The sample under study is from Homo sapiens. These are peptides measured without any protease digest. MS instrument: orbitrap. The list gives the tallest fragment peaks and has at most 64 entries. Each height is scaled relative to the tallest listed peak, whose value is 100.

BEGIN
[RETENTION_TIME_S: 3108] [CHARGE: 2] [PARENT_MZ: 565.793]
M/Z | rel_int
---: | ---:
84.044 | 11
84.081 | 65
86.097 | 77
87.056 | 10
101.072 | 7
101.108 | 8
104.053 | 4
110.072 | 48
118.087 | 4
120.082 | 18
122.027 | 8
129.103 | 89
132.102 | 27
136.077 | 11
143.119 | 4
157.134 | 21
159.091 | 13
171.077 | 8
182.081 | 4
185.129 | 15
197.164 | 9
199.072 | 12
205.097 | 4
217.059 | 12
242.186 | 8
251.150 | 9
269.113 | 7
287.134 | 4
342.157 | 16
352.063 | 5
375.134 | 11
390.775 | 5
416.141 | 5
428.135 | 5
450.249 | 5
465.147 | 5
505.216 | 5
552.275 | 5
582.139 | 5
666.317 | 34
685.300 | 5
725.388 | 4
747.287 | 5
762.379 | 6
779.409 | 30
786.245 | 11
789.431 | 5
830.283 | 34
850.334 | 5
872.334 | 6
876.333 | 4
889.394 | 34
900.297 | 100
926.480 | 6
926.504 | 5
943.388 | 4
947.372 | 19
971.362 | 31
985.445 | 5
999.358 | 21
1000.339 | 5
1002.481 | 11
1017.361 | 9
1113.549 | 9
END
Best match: KLSQAFNHW
Assignment confidence: fairly high
Formula: C53H75N15O13; Monoisotopic mass: 1129.5669 Da; Taxon: Homo sapiens; Precursor neutral mass: 1129.571 Da
Explained peaks: 84.044 (imm Q-NH3); 84.081 (imm K-NH3); 86.097 (imm L/I); 87.056 (imm N); 101.072 (imm Q); 101.108 (a1); 110.072 (imm H); 120.082 (imm F); 159.091 (imm W); 205.097 (y1); 242.186 (b2); 287.134 (int. SQA); 342.157 (y2); 789.431 (b7); 889.394 (y7); 926.480 (b8); 985.445 (y8-NH3); 1002.481 (y8)